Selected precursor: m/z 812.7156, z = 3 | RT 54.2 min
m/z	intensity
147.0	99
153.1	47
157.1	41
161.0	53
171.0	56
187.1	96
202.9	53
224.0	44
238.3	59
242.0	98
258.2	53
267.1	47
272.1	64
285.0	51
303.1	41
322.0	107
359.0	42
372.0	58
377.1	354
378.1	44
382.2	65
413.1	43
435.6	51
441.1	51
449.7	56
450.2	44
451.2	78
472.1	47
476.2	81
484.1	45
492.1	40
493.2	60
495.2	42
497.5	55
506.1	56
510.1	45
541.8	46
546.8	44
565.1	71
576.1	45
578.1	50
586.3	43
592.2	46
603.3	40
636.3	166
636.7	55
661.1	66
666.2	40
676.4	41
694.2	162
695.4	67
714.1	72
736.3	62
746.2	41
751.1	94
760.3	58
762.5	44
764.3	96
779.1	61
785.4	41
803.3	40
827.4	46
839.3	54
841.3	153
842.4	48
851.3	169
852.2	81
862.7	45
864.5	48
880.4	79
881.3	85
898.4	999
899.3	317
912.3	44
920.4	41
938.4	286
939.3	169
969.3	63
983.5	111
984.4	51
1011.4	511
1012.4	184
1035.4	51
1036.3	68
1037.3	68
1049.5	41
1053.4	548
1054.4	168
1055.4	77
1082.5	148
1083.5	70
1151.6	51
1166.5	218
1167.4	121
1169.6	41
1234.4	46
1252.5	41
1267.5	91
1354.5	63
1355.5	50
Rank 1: ALHENEFGIASTLDSSQC(+57.02)VTEK - almost certain
Mods: carbamidomethylation on C18; Calculated monoisotopic mass: 2435.1275 Da; Share of listed intensity explained: 65%; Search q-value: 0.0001; Neutral mass: 2435.125 Da; Order not fixed by the main ion series: A1-H3, T20-E21
Fragment matches:
  147.0 y1
  157.1 a2
  322.0 b3
  377.1 y3
  378.1 y3 13C
  451.2 b4
  476.2 y4
  565.1 b5
  636.3 y5
  694.2 b6
  695.4 b6 13C
  764.3 y6
  841.3 b7
  842.4 b7 13C
  851.3 y7
  852.2 y7 13C
  881.3 b8-NH3
  898.4 b8
  899.3 b8 13C
  920.4 y8-H2O
  938.4 y8
  939.3 y8 13C
  983.5 a9
  1011.4 b9
  1012.4 b9 13C
  1035.4 y9-H2O
  1053.4 y9
  1054.4 y9 13C
  1082.5 b10
  1083.5 b10 13C
  1166.5 y10
  1167.4 y10 13C
  1169.6 b11
  1252.5 b12-H2O
  1267.5 y11
  1354.5 y12
  1355.5 y12 13C

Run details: Digest: trypsin. Spectra were acquired by HCD fragmentation. Fragment m/z values are accurate only to about 0.5.